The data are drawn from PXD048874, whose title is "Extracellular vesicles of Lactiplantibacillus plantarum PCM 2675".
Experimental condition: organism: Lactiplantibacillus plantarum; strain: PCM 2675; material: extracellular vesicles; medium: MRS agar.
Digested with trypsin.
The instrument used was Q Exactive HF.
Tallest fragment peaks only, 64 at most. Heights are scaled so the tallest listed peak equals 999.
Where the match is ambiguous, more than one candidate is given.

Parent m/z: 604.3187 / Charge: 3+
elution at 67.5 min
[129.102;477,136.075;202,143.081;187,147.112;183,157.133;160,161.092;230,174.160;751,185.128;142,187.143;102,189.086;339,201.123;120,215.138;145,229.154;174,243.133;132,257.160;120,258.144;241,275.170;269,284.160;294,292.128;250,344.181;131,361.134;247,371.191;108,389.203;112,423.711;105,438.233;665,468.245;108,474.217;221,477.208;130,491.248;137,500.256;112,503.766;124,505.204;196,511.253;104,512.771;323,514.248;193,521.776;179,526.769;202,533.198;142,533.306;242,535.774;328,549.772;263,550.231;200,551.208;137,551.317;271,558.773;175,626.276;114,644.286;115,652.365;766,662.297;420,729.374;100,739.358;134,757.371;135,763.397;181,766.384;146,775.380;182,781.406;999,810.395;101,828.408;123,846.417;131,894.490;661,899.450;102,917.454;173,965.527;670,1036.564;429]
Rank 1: STLSSADIAALETIYQK
Certainty: confident
Mods: none; Monoisotopic mass: 1809.9360 Da; Precursor error: -1.0 ppm; Matched intensity: 68%; Precursor neutral mass: 1809.934 Da
Marked peaks: y1-H2O = 129.102, Y immonium = 136.075, int AA = 143.081, y1 = 147.112, int IA-CO = 157.133, a2 = 161.092, int IA = 185.128, int TL-CO = 187.143, b2 = 189.086, int LS = 201.123, int TL = 215.138, int LE = 243.133, y2-H2O = 257.160, y2-NH3 = 258.144, y2 = 275.170, b3-H2O = 284.160, int YQ = 292.128, int LET = 344.181, int SSAD = 361.134, b4-H2O = 371.191, b4 = 389.203, y3 = 438.233, y4-H2O = 533.306, y4 = 551.317, b7-H2O = 644.286, y5 = 652.365, b7 = 662.297, b8-H2O = 757.371, y6-H2O = 763.397, b8 = 775.380, y6 = 781.406, b9-H2O = 828.408, b9 = 846.417, y7 = 894.490, b10-H2O = 899.450, b10 = 917.454, y8 = 965.527, y9 = 1036.564